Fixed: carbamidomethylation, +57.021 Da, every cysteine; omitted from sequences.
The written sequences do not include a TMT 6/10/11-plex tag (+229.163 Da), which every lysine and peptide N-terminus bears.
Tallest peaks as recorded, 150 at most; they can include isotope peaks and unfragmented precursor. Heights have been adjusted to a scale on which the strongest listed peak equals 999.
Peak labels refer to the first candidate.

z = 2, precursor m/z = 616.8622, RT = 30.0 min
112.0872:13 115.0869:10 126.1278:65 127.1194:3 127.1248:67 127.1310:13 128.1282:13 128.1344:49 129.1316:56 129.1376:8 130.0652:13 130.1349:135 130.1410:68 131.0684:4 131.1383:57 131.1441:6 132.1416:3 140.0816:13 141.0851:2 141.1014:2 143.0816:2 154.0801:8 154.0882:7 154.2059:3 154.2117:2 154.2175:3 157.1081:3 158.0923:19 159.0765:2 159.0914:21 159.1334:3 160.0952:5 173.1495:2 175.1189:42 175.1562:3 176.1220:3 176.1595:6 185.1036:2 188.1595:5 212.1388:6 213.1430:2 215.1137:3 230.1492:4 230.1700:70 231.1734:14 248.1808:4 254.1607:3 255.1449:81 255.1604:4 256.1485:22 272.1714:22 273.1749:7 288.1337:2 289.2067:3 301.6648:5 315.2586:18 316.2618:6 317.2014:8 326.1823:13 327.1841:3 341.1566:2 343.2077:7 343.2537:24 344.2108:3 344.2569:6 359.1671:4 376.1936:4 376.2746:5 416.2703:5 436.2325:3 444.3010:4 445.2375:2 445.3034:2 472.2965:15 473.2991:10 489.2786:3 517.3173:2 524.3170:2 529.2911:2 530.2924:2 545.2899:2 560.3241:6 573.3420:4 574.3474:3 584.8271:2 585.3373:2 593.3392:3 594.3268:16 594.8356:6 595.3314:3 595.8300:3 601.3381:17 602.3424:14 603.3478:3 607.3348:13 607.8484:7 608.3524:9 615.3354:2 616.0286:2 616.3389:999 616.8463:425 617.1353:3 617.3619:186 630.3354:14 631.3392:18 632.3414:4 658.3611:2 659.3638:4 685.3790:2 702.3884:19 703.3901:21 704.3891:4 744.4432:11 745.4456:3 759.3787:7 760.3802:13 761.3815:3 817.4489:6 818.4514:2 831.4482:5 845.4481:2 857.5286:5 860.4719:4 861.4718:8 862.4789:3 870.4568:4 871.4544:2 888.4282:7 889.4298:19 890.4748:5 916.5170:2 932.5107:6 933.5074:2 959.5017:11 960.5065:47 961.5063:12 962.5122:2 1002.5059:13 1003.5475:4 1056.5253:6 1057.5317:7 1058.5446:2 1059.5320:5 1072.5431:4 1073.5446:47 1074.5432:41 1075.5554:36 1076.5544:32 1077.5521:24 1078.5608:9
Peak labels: 112.0872 [Imm-R-NH3], 126.1278 [tag reporter], 127.1194 [tag reporter], 127.1248 [tag reporter], 127.1310 [tag reporter], 128.1282 [tag reporter], 128.1344 [tag reporter], 129.1316 [tag reporter], 129.1376 [tag reporter], 130.1349 [tag reporter], 130.1410 [tag reporter], 131.1383 [tag reporter], 131.1441 [tag reporter], 132.1416 [tag reporter isotope], 157.1081 [y1-H2O], 158.0923 [y1-NH3], 175.1189 [y1], 176.1220 [y1 isotope], 215.1137 [y2-NH3], 230.1700 [tag ion], 231.1734 [tag ion isotope], 289.2067 [a1], 317.2014 [b1], 359.1671 [y4-NH3], 376.1936 [y4], 416.2703 [b2], 489.2786 [y5], 517.3173 [b3], 585.3373 [y6-NH3], 608.3524 [p-NH3++], 744.4432 [b5], 745.4456 [b5 isotope], 817.4489 [y8], 818.4514 [y8 isotope], 857.5286 [b6], 916.5170 [y9]
Best match: SVTNILGSGR
Est. probability: 0.70
Precursor neutral mass: 1231.710 Da

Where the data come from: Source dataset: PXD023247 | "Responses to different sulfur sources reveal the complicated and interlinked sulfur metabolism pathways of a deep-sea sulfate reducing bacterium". Biological source: Oceanidesulfovibrio marinus. Recorded for this sample: run type: fraction series; strain: CS1; material: cells. The protein sample was treated with trypsin for digestion. MS/MS on Q Exactive Plus, fragmentation by HCD.